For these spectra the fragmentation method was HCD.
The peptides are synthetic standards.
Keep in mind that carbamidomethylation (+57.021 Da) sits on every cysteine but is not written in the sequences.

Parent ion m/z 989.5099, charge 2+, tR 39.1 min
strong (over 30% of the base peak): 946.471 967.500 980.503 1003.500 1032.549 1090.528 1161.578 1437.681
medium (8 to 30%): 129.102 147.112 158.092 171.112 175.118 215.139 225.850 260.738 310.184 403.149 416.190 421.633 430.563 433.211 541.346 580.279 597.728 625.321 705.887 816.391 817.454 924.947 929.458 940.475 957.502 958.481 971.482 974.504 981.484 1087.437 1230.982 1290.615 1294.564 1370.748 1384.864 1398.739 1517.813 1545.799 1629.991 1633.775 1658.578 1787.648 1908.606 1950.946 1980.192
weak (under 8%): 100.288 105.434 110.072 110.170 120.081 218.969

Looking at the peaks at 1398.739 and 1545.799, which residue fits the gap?
Observed 147.060, residue mass 147.068, matched to phenylalanine (F).

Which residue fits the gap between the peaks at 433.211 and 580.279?
The gap comes to 147.068. The residue that fits is phenylalanine (F), residue mass 147.068.

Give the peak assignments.
175.12 [y1 +R]; 433.21 [y4 +GNS]; 580.28 [y5 +F]; 946.47 [y9]; 1003.50 [y10 +G]; 1090.53 [y11 +S]; 1161.58 [y12 +A]; 1290.62 [y13 +E]; 1437.68 [y14 +F]; 215.14 [b2 +LT]; 541.35 [b5 +LGR]; 817.45 [b7 +FE]; 1032.55 [b10 +ASG]; 1398.74 [b14]; 1545.80 [b15 +F]; 158.09 [y1-NH3]; 416.19 [y4-NH3]; 929.46 [y9-NH3]; 1633.78 [y16-NH3]; 957.50 [b9-H2O]; 958.48 [b9-NH3]; 1370.75 [a14]; 1517.81 [a15]; 980.50 [p-H2O^2]; 171.11 [int LG]; 120.08 [imm F]

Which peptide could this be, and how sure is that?
LTLGRFEASGPPTAFGNSR (0.99)

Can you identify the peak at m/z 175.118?
The ion y1 accounts for m/z 175.118: the last residue (R), charge 1+.

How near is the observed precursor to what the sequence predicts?
The theoretical value, m/z 989.5107, yields a relative error of -0.8 ppm.